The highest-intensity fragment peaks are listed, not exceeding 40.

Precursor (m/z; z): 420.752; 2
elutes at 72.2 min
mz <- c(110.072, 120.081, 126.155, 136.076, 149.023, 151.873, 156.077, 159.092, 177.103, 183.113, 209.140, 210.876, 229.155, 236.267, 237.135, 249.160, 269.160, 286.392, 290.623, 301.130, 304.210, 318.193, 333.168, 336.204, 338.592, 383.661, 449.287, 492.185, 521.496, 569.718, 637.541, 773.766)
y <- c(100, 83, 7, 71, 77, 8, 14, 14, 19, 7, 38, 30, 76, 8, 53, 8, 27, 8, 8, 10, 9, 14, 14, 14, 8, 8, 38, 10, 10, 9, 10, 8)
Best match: HVVLYPL, probability 95%
PTMs: none | Formula: C42H65N9O9 | Bonds covered: 4 of 6 | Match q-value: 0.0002 | Precursor neutral mass: 839.489 Da | Cleavage: one end was not made by the enzyme | Order not fixed by the main ion series: H1-V2, P6-L7
Fragment annotation: {"imm(H)": 110.07, "y2": 229.16, "imm(Y)": 136.08, "b2": 237.14, "b4": 449.29, "a2": 209.14, "b3": 336.20, "b3-H2O": 318.19}

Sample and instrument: The sample was sourced from Homo sapiens. Sample details: material: brain microvessels; extract: tryptic peptides (FASP). The proteins had been digested by trypsin. Note that the data were acquired on Q Exactive HF with HCD fragmentation.